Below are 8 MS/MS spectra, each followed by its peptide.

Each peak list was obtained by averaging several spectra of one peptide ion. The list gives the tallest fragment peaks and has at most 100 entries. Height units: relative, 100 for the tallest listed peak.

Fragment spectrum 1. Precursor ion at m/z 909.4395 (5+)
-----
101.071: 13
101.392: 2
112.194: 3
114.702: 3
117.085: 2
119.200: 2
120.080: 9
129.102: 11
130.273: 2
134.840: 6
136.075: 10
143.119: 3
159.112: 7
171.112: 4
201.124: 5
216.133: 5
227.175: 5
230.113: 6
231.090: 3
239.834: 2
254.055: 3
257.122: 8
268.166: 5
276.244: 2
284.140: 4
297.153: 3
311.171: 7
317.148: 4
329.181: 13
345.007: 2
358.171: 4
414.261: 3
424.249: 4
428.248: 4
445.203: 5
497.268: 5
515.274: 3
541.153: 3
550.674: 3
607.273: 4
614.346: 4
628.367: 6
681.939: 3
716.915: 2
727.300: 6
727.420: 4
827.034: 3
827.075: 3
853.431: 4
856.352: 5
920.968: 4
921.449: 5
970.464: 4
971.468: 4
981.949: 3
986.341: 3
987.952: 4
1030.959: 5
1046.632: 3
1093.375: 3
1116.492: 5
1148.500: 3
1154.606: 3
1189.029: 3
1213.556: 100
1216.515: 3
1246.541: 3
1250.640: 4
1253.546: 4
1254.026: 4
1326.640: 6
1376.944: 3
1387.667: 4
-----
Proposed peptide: SKGESSLFSRDQVDYM(+15.99)DVSTQQVVSVGASLIPFLEHDDANR
Estimated confidence: 90%
Identified fragments:
imm. Q: 101.071
imm. F: 120.080
imm. Y: 136.075
int. SL: 201.124
b(2): 216.133
int. LI: 227.175
int. TQ: 230.113
int. QQ: 257.122
int. STQ: 317.148
int. GASL: 329.181
int. TQQ: 358.171
int. STQQ: 445.203
int. DYM(+15.99)D: 541.153
y(10)++: 607.273
y(6): 727.300
y(7): 856.352
y(17)++: 920.968
b(18)++: 1030.959
y(9): 1116.492
b(21)++: 1189.029
y(10): 1213.556
y(11): 1326.640

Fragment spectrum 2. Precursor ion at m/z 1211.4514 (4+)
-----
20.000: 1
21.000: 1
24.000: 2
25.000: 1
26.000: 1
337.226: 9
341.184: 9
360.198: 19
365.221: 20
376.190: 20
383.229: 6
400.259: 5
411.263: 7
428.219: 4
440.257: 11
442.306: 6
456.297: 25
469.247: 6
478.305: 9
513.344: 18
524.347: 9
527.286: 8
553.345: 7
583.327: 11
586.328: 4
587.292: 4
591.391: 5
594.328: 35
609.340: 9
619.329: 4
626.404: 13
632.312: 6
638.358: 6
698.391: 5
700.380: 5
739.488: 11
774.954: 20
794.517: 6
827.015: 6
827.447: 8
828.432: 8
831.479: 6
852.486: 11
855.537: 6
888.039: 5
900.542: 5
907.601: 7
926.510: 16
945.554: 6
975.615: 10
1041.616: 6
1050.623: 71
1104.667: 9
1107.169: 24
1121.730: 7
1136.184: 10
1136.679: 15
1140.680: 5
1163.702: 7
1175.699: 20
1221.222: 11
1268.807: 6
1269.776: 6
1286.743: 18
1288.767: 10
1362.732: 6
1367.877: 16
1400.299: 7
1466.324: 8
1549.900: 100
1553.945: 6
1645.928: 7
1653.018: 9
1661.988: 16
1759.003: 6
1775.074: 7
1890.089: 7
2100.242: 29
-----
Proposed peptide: SKLIAPLALTIFVWVFLMNLMDLLPIDLLPYIAEHVLGLPALR
Estimated confidence: 99%
Identified fragments:
y(8)-NH3++: 411.263
b(4): 442.306
y(4): 456.297
b(5): 513.344
y(6): 626.404
y(7): 739.488
y(14)++: 774.954
b(8): 794.517
b(15)++: 827.015
y(16)++: 888.039
b(16)++: 900.542
b(9): 907.601
y(17)++: 945.554
y(9): 975.615
y(19)-H2O++: 1041.616
y(19)++: 1050.623
y(10): 1104.667
y(20)++: 1107.169
b(11): 1121.730
b(20)++: 1136.184
b(20)++ M+1: 1136.679
y(21)++: 1163.702
y(11): 1175.699
y(22)++: 1221.222
b(12): 1268.807
y(23)++: 1286.743
y(12): 1288.767
b(13): 1367.877
y(25)++: 1400.299
b(14): 1553.945
b(15): 1653.018
y(15): 1661.988
y(16): 1775.074
y(17): 1890.089
y(19): 2100.242

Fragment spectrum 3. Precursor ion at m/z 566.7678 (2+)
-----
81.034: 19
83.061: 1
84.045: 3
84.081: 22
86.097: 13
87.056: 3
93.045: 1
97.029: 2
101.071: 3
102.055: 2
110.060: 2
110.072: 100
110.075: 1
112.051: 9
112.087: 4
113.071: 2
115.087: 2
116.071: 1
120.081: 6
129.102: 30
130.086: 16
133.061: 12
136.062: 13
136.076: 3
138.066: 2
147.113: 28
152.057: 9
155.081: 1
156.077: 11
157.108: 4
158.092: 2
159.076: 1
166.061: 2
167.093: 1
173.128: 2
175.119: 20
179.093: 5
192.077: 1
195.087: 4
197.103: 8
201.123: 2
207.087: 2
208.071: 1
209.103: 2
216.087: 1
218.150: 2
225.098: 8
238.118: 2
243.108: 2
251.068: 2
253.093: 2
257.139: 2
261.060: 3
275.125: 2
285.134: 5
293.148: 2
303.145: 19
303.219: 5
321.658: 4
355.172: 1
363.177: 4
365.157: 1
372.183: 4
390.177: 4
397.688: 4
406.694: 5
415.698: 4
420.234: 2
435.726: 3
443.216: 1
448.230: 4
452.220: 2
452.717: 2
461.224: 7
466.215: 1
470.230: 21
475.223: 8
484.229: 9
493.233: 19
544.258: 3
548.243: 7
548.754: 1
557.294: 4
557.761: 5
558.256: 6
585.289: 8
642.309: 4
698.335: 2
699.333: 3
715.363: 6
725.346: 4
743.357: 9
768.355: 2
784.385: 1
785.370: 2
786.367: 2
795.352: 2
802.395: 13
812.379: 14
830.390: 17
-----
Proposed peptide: RYGAHGTSHF
Estimated confidence: 99%
Identified fragments:
imm. H: 110.072
imm. R-NH3: 112.087
imm. F: 120.081
imm. Y: 136.076
y(2)-H2O: 285.134
b(5)++: 293.148
y(2): 303.145
b(6)++: 321.658
b(7)-H2O++: 363.177
b(7)++: 372.183
y(3): 390.177
b(8)-H2O++: 406.694
b(8)++: 415.698
a(4): 420.234
b(4): 448.230
b(9)-H2O++: 475.223
b(9)++: 484.229
y(5): 548.243
a(5): 557.294
prec-H2O++: 557.761
prec-NH3++: 558.256
b(5): 585.289
b(6): 642.309
a(7): 715.363
b(7)-H2O: 725.346
b(7): 743.357
y(8)-H2O: 795.352
a(8): 802.395
b(8)-H2O: 812.379
b(8): 830.390

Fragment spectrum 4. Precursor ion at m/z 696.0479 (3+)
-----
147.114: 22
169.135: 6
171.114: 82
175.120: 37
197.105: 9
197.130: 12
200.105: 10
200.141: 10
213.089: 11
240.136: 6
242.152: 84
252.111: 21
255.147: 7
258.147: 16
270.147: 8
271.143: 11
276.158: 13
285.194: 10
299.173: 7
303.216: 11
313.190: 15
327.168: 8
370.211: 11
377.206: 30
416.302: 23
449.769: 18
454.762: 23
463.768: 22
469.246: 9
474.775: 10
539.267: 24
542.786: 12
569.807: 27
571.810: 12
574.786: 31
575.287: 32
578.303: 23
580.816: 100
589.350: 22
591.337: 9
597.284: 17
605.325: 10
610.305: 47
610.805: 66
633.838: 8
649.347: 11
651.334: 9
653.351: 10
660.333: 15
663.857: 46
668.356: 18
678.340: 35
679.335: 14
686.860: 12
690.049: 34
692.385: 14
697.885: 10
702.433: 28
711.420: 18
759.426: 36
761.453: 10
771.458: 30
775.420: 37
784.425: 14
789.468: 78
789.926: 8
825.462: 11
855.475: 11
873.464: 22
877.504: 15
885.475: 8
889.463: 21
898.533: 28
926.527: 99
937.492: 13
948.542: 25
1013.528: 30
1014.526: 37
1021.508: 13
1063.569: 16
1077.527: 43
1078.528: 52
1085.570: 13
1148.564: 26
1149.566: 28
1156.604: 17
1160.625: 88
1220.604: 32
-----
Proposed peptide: RTFAIISHPDAGKTTITEK
Estimated confidence: 99%
Identified fragments:
y(1): 147.114
y(2)-H2O: 258.147
y(2): 276.158
y(3): 377.206
b(8)-H2O++: 454.762
b(8)++: 463.768
int. PDAGK: 469.246
y(9)++: 474.775
b(10)++: 569.807
y(11)-H2O++: 571.810
y(11)++: 580.816
b(5): 589.350
y(5): 591.337
b(11)++: 605.325
b(12)++: 633.838
y(12)++: 649.347
prec-H2O+++: 690.049
y(6): 692.385
b(13)++: 697.885
b(6): 702.433
b(7)-H2O: 771.458
b(7): 789.468
b(15)-H2O++: 789.926
b(16)++: 855.475
y(8): 877.504
a(8): 898.533
b(8): 926.527
y(9): 948.542
y(10): 1063.569
y(11): 1160.625

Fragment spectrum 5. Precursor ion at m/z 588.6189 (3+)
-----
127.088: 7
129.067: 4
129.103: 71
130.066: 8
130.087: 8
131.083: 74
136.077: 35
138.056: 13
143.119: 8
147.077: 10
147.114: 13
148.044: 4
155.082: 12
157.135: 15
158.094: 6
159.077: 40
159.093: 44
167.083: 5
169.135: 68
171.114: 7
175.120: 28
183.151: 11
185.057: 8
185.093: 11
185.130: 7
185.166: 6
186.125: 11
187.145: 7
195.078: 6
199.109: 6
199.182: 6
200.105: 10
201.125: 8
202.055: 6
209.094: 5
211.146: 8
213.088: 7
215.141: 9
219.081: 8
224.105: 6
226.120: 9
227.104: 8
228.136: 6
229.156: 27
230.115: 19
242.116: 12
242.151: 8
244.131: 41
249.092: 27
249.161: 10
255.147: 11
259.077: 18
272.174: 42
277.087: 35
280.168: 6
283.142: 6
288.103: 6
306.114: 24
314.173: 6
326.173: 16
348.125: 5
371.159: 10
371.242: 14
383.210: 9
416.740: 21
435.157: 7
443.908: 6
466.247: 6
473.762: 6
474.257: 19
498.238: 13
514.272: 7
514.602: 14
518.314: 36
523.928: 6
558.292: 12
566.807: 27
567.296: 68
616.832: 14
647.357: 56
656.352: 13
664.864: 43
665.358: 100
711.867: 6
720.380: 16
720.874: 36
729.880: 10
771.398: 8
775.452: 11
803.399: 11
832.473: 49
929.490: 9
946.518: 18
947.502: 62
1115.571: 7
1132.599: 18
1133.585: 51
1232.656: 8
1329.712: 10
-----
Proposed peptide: SAM(+15.99)EPVWN(+0.98)GKEFVPR
Estimated confidence: 99%
Identified fragments:
a(2): 131.083
y(1)-NH3: 158.094
b(2): 159.077
imm. W: 159.093
y(1): 175.120
y(3)++: 186.125
int. EP-CO: 199.109
int. EP-H2O: 209.094
int. AM(+15.99): 219.081
int. EP: 227.104
b(3)-CH4SO: 242.116
int. M(+15.99)E-CO: 249.092
y(2)-NH3: 255.147
int. M(+15.99)E-H2O: 259.077
y(2): 272.174
int. M(+15.99)E: 277.087
b(3)-H2O: 288.103
b(3): 306.114
int. EPV: 326.173
int. AM(+15.99)E: 348.125
b(4)-CH4SO: 371.159
y(3): 371.242
int. PVW: 383.210
y(7)++: 416.740
b(4): 435.157
y(8)++: 474.257
int. PVWN(+0.98): 498.238
y(4): 518.314
y(9)-H2O++: 558.292
y(9)++: 567.296
y(10)++: 616.832
y(5): 647.357
y(11)-H2O++: 656.352
y(11)++: 665.358
y(12)-H2O++: 720.874
y(12)++: 729.880
y(13)-CH4SO++: 771.398
y(6): 775.452
y(13)++: 803.399
y(7): 832.473
y(8)-H2O: 929.490
y(8): 947.502
y(9)-H2O: 1115.571
y(9): 1133.585
y(10): 1232.656
y(11): 1329.712

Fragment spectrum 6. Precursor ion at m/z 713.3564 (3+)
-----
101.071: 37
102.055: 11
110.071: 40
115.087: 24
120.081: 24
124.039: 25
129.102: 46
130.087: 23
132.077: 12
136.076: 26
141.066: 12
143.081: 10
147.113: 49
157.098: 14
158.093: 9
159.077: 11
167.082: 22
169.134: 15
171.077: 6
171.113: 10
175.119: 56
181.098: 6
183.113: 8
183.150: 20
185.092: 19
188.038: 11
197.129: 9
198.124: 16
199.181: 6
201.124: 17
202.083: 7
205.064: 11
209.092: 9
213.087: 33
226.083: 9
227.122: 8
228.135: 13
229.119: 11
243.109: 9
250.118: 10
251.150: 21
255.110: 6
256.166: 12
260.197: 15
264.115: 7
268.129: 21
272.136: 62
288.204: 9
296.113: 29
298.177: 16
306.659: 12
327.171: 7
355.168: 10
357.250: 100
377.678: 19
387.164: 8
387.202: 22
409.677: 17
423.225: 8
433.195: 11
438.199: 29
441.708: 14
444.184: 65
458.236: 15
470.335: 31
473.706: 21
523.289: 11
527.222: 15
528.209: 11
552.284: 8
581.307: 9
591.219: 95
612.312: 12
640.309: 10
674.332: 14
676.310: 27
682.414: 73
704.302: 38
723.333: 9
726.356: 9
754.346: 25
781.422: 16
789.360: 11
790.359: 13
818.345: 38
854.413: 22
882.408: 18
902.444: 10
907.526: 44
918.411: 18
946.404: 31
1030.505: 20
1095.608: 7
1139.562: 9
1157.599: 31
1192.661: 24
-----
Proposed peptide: RN(+0.98)GDM(+15.99)LNQPSTPQPDIPLK
Estimated confidence: 99%
Identified fragments:
imm. Q: 101.071
y(1)-H2O: 129.102
y(1)-NH3: 130.087
y(1): 147.113
b(2)-NH3: 255.110
y(2): 260.197
b(2): 272.136
b(5)++: 296.113
int. TPQ: 327.171
y(3): 357.250
b(7)++: 409.677
int. PDIP: 423.225
int. PQPD: 438.199
b(4): 444.184
y(4): 470.335
b(8)++: 473.706
b(5)-CH4SO: 527.222
b(5): 591.219
b(6)-CH4SO: 640.309
a(6): 676.310
y(6): 682.414
b(6): 704.302
b(7)-CH4SO: 754.346
a(7): 790.359
b(7): 818.345
b(16)-H2O++: 882.408
y(8): 907.526
a(8): 918.411
b(8): 946.404
y(10): 1095.608
y(11): 1192.661

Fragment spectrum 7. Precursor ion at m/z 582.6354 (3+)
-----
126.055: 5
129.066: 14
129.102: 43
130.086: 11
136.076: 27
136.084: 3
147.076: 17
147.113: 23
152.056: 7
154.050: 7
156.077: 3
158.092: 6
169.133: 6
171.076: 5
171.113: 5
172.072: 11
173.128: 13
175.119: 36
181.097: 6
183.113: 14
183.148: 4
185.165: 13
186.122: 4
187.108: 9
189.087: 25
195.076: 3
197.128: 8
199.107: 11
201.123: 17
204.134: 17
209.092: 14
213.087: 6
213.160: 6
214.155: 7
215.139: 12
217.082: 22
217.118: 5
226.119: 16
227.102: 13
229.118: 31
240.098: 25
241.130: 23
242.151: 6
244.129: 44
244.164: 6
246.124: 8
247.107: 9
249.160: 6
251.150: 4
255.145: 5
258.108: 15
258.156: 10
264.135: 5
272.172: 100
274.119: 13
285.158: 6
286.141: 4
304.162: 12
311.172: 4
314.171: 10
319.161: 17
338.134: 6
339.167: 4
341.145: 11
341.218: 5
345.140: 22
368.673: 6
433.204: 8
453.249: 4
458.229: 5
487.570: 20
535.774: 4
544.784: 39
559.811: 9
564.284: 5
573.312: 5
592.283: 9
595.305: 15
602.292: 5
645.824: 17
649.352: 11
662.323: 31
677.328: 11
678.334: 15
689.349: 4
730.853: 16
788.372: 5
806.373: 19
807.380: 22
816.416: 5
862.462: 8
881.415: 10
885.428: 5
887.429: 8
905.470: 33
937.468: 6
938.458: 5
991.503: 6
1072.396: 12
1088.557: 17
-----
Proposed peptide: SEQLVTPENVTTKDGK
Estimated confidence: 99%
Identified fragments:
y(1)-H2O: 129.102
y(1)-NH3: 130.086
y(1): 147.113
y(2)-H2O: 186.122
y(2)-NH3: 187.108
a(2): 189.087
y(2): 204.134
b(2): 217.082
y(3): 319.161
b(3): 345.140
b(4): 458.229
y(10)-H2O++: 535.774
y(10)++: 544.784
y(11)++: 595.305
y(6): 649.352
y(8): 862.462
y(9): 991.503
y(10): 1088.557

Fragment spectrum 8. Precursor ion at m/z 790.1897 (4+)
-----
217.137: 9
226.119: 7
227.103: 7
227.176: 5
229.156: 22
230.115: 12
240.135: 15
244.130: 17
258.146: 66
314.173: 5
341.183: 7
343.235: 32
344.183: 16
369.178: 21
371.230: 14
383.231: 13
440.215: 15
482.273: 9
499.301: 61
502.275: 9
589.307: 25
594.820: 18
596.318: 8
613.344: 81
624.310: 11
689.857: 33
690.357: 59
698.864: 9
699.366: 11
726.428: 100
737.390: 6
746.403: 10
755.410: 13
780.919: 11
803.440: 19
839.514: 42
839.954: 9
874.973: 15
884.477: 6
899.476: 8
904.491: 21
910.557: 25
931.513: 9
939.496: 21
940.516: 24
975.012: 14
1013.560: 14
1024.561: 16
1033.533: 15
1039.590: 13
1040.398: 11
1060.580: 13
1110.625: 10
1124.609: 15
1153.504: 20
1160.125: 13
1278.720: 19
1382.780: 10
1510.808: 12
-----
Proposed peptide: SLGIPVIVTDHHLPGETLPAAEAIINPNLR
Estimated confidence: 90%
Identified fragments:
int. II: 227.176
b(3)-H2O: 240.135
b(3): 258.146
int. EAI: 314.173
a(4): 343.235
int. ETL: 344.183
int. PAAE: 369.178
b(4): 371.230
int. TLPA: 383.231
int. PAAEA: 440.215
y(4)-NH3: 482.273
y(4): 499.301
y(5)-NH3: 596.318
y(5): 613.344
y(6): 726.428
y(7): 839.514
y(16)++: 839.954
b(17)-H2O++: 874.973
y(8): 910.557
b(18)-H2O++: 931.513
b(18)++: 940.516
y(19)++: 1013.560
b(20)++: 1024.561
y(9): 1039.590
y(10): 1110.625
b(22)++: 1124.609
b(23)++: 1160.125
y(12): 1278.720
b(13): 1382.780

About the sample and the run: The sample is from Escherichia coli. Dissociation method: HCD.